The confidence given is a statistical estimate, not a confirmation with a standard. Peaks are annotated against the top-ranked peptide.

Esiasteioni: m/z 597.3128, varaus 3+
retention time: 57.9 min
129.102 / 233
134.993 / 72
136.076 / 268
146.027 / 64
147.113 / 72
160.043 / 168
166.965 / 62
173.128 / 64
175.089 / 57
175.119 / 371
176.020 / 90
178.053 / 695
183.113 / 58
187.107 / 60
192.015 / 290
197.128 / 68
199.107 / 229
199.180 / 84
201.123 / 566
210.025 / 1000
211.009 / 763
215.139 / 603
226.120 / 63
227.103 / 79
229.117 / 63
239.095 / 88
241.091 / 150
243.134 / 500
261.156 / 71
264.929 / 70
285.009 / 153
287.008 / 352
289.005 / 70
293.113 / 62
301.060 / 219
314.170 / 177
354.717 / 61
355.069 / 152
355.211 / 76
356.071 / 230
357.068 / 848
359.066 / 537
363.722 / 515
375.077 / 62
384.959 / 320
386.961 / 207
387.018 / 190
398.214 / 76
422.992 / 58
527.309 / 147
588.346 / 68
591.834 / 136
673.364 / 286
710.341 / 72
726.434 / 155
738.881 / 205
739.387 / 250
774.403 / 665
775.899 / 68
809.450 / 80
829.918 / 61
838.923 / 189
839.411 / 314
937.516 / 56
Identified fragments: 774.40 y13^2; 215.14 a2; 363.72 y6^2; 243.13 b2; 175.12 y1; 673.36 y11^2; 136.08 immonium Y; 739.39 y12^2 iso1; 738.88 y12^2; 838.92 y14^2; 314.17 b3; 726.43 y6; 527.31 y9^2; 591.83 y10^2; 355.21 y6-NH3^2; 829.92 y14-H2O^2; 937.52 y8-NH3
Best hit: LEAMYEVIDQGPIRR (0.99)
PTMs: none
Precursor error: -1.5 ppm
Share of listed intensity explained: 33%
Bonds covered: 8 of 14
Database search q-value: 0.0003
Source protein: Coiled-coil domain-containing protein 80 (CCDC80, Q76M96)
Protein's organism: Homo sapiens
Observed mass: 1788.917 Da
Stretches of unproven order: V7-D9, Q10-R14

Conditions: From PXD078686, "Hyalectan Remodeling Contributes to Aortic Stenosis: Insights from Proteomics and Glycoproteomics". The sample originates from Homo sapiens. Conditions of this sample: material: aortic valve leaflet; extract: 4 M guanidine hydrochloride extract (core matrisome), deglycosylated. The protease here was trypsin. Spectra were acquired by HCD fragmentation; the instrument was Q Exactive HF.